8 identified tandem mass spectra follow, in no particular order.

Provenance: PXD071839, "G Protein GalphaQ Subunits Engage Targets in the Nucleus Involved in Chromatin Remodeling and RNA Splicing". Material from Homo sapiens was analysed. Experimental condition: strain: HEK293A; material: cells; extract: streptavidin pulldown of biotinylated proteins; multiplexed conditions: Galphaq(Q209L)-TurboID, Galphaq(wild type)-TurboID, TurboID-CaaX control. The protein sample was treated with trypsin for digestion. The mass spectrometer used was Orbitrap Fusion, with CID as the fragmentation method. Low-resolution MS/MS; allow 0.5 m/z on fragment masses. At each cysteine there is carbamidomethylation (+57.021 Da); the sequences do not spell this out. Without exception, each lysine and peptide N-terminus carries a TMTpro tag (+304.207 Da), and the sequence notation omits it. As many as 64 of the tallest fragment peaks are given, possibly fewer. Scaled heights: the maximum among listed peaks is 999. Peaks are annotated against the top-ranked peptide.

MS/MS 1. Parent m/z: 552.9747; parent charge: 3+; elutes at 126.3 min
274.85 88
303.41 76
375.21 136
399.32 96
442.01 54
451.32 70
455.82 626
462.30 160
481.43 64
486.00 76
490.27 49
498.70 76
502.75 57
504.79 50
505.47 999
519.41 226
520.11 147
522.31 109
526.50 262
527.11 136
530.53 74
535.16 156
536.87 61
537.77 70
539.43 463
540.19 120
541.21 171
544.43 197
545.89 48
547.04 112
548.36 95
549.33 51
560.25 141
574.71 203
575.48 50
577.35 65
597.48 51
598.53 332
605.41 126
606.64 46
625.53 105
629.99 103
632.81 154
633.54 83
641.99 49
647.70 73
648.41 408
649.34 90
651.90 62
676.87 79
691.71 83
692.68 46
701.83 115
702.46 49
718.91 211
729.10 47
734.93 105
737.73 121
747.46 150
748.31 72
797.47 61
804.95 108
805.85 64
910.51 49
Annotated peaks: {"375.21": "y3 +SLR", "462.30": "y4 +S", "747.46": "y7 +VVS", "574.71": "y10²⁺ +CQL", "797.47": "b4", "910.51": "b5 +L", "455.82": "b5²⁺", "505.47": "b6²⁺ +V", "598.53": "b8²⁺ +VS", "641.99": "b9²⁺ +S", "632.81": "b9-H2O²⁺", "648.41": "y6 or y11²⁺", "547.04": "p-H2O³⁺", "748.31": "y7 13C"}
First choice: GFCQLVVSSSLR
Conf.: 0.90
PTMs: only the fixed ones
Monoisotopic mass: 1655.8990 Da
Intensity explained: 40%
Precursor neutral mass: 1655.902 Da

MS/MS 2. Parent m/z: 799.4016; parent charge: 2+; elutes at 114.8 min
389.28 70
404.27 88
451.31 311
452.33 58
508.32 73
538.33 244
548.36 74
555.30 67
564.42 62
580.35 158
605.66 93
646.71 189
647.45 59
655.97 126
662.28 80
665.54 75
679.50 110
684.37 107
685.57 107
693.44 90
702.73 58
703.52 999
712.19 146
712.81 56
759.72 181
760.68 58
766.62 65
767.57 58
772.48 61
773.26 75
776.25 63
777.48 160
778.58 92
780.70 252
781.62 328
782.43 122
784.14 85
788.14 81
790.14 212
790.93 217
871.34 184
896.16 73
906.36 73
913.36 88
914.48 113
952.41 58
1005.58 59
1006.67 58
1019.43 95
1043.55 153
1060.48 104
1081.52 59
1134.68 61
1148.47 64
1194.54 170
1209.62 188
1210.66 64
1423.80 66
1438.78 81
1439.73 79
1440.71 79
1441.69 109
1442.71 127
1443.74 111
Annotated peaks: {"952.41": "y7", "1081.52": "y8 +E", "1194.54": "y9 +L", "404.27": "b1 +V", "777.48": "b4 +LEM", "1005.58": "b6 +VE", "1134.68": "b7 +E", "1423.80": "b9 +CE", "778.58": "b4 13C"}
First choice: VLEMVEECER
Conf.: 0.90
PTMs: only the fixed ones
Monoisotopic mass: 1596.7812 Da
Intensity explained: 10%
Precursor neutral mass: 1596.789 Da

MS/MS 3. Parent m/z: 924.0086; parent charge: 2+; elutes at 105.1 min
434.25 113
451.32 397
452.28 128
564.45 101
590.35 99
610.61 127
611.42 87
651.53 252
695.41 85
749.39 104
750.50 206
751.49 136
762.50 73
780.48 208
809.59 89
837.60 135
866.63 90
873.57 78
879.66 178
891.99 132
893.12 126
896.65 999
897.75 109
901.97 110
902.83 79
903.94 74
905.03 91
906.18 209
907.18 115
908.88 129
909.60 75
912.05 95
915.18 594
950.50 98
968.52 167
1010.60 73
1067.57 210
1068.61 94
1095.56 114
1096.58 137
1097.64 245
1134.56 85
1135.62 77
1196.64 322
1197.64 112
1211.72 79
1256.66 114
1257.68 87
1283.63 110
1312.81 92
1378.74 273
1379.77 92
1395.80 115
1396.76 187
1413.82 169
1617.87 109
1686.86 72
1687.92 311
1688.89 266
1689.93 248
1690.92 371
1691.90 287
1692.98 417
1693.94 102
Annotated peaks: {"451.32": "y1 +K", "564.45": "y2 +I", "651.53": "y3 +S", "780.48": "y4 +E", "879.66": "y5 +V", "1010.60": "y6 +M", "1097.64": "y7 +S", "1211.72": "y8 +N", "1312.81": "y9 +T", "1413.82": "y10 +T", "434.25": "b1 +E", "750.50": "b4 +TTN", "837.60": "b5 +S", "968.52": "b6 +M", "1067.57": "b7 +V", "1196.64": "b8 +E", "1283.63": "b9 +S", "1396.76": "b10 +I", "762.50": "y4-H2O", "1395.80": "y10-H2O", "950.50": "b6-H2O", "1378.74": "b10-H2O", "915.18": "p-H2O²⁺", "452.28": "y1 13C", "1068.61": "b7 13C", "1197.64": "b8 13C"}
First choice: ETTNSMVESIK
Conf.: 0.99
PTMs: only the fixed ones
Monoisotopic mass: 1846.0003 Da
Intensity explained: 44%
Precursor neutral mass: 1846.003 Da

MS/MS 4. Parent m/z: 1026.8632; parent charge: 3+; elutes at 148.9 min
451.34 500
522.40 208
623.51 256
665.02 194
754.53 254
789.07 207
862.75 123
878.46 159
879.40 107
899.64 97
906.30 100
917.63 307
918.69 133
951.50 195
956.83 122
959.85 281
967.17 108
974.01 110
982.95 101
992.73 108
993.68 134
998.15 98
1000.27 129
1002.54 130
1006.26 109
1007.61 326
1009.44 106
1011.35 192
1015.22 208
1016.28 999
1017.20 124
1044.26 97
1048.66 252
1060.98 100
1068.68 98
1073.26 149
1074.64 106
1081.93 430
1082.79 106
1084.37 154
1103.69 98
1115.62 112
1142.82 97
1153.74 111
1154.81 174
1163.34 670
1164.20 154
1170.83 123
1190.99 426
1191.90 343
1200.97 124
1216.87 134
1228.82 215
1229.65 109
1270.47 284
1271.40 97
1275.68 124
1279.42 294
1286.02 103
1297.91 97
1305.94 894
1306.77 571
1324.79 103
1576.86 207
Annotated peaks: {"451.34": "y1 +K", "522.40": "y2 +A", "623.51": "y3 +T", "754.53": "y4 +M", "917.63": "y5 +Y", "1048.66": "y6 +M", "878.46": "b6", "1103.69": "b8 +PQ", "1576.86": "b13", "789.07": "b13²⁺", "959.85": "b16²⁺ +LNN", "1016.28": "b17²⁺ +L", "1081.93": "b18²⁺ +M", "1163.34": "b19²⁺ +Y", "1228.82": "b20²⁺ +M", "1279.42": "b21²⁺ +T", "665.02": "b11-H2O²⁺", "1305.94": "b22-H2O²⁺", "1275.68": "b10 or y8", "879.40": "b6 13C", "918.69": "y5 13C"}
First choice: GEGWGSPQATAMVLNNLMYMTAK
Conf.: 0.90
PTMs: only the fixed ones
Monoisotopic mass: 3077.5634 Da
Intensity explained: 51%
Precursor neutral mass: 3077.568 Da

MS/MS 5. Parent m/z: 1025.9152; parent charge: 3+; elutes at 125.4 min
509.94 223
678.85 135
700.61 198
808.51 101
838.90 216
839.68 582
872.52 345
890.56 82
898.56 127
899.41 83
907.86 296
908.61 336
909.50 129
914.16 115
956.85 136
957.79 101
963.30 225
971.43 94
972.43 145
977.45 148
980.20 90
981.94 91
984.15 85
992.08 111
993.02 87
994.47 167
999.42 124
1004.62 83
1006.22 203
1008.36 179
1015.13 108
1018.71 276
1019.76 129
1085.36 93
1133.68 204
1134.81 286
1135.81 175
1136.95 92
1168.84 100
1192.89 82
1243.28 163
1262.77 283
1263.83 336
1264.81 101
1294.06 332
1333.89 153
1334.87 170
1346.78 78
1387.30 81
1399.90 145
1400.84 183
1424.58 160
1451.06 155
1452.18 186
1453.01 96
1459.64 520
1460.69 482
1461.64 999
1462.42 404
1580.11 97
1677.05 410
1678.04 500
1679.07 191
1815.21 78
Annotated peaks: {"1018.71": "y6", "509.94": "y6²⁺", "1133.68": "y7 +D", "1333.89": "y9 +TV", "1580.11": "y11 +FV", "1677.05": "y12 +P", "838.90": "y12²⁺", "907.86": "y13²⁺ +H", "908.61": "b5", "1134.81": "b7 +LL", "1262.77": "b8 +Q", "1399.90": "b9 +H", "700.61": "b9²⁺", "972.43": "b14²⁺", "890.56": "b5-H2O", "1004.62": "b6-NH3", "909.50": "b5 13C", "1019.76": "y6 13C", "1135.81": "b7 13C", "1678.04": "y12 13C"}
First choice: WTTSQLLQHPFVTVDSNKPIR
Conf.: 0.90
PTMs: only the fixed ones
Monoisotopic mass: 3074.7162 Da
Intensity explained: 34%
Precursor neutral mass: 3074.724 Da

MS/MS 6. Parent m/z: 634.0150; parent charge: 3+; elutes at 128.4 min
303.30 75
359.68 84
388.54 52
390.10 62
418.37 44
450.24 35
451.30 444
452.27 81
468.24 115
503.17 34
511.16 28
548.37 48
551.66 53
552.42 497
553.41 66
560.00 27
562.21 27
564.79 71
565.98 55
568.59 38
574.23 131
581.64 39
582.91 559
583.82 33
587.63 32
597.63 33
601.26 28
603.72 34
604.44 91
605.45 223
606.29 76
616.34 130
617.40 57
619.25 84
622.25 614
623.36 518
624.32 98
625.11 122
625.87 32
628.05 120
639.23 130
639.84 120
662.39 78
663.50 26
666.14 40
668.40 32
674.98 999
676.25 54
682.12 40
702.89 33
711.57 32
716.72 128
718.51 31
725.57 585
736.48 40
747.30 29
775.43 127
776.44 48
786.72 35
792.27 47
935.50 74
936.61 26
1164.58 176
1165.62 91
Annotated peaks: {"451.30": "y1 +K", "552.42": "y2 +T", "623.36": "y3 +A", "736.48": "y4 +I", "418.37": "b1 +L", "662.39": "b3 +DE", "775.43": "b4 +L", "935.50": "b5 +C", "468.24": "b5²⁺", "1164.58": "b7 +ND", "582.91": "b7²⁺", "639.23": "b8²⁺ +I", "674.98": "b9²⁺ +A", "725.57": "b10²⁺ +T", "605.45": "y3-H2O", "718.51": "y4-H2O", "574.23": "b7-H2O²⁺ or b7-NH3²⁺", "628.05": "p-H2O³⁺", "452.27": "y1 13C", "553.41": "y2 13C", "606.29": "y3-H2O 13C", "624.32": "y3 13C", "663.50": "b3 13C", "776.44": "b4 13C", "936.61": "b5 13C", "1165.62": "b7 13C"}
First choice: LDELCNDIATK
Conf.: 0.99
PTMs: only the fixed ones
Monoisotopic mass: 1899.0269 Da
Intensity explained: 67%
Precursor neutral mass: 1899.023 Da

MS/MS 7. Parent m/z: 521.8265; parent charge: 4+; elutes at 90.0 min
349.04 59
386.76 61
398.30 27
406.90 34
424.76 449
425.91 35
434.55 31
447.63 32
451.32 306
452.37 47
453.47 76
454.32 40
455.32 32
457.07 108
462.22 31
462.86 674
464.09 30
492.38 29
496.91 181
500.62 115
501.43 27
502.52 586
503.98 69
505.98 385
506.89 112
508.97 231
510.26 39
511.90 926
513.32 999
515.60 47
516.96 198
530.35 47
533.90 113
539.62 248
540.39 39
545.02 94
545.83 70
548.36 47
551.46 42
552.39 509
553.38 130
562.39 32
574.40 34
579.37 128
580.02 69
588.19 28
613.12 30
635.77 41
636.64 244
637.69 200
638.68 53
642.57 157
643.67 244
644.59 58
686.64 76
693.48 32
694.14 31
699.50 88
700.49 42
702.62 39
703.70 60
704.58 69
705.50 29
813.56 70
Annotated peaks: {"451.32": "y1 +K", "552.39": "y2 +T", "699.50": "y3 +F", "813.56": "y4 +N", "579.37": "b5²⁺", "636.64": "b6²⁺ +N", "424.76": "b6³⁺", "462.86": "b7³⁺ +N", "511.90": "b8³⁺ or y6-H2O²⁺", "452.37": "y1 13C", "553.38": "y2 13C", "700.49": "y3 13C"}
First choice: KLGHLNNFTK
Conf.: 0.98
PTMs: only the fixed ones
Monoisotopic mass: 2083.2724 Da
Intensity explained: 39%
Precursor neutral mass: 2083.277 Da

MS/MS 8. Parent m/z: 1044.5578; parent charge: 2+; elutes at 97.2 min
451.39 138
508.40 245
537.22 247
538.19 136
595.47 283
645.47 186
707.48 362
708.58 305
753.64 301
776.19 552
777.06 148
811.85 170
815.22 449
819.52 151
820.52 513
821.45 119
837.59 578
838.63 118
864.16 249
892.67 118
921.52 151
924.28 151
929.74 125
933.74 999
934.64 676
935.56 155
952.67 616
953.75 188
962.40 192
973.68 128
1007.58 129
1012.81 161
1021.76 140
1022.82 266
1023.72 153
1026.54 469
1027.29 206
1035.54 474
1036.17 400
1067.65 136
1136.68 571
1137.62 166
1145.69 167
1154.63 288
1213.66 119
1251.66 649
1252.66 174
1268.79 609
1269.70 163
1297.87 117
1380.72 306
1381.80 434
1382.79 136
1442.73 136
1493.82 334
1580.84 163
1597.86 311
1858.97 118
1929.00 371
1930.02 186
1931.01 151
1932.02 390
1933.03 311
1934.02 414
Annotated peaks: {"451.39": "y1 +K", "508.40": "y2 +G", "595.47": "y3 +S", "708.58": "y4 +L", "837.59": "y5 +E", "952.67": "y6 +D", "1067.65": "y7 +D", "1154.63": "y8 +S", "1268.79": "y9 +N", "1381.80": "y10 +I", "1597.86": "y12 +SE", "707.48": "b4", "820.52": "b5 +I", "1021.76": "b7 +NS", "1136.68": "b8 +D", "1251.66": "b9 +D", "1380.72": "b10 +E", "1493.82": "b11 +L", "1580.84": "b12 +S", "819.52": "y5-H2O", "1035.54": "p-H2O²⁺", "821.45": "b5 13C", "838.63": "y5 13C", "953.75": "y6 13C", "1252.66": "b9 13C", "1269.70": "y9 13C", "1382.79": "y10 13C"}
First choice: SVSEINSDDELSGK
Conf.: 0.99
PTMs: only the fixed ones
Monoisotopic mass: 2087.0879 Da
Intensity explained: 47%
Precursor neutral mass: 2087.101 Da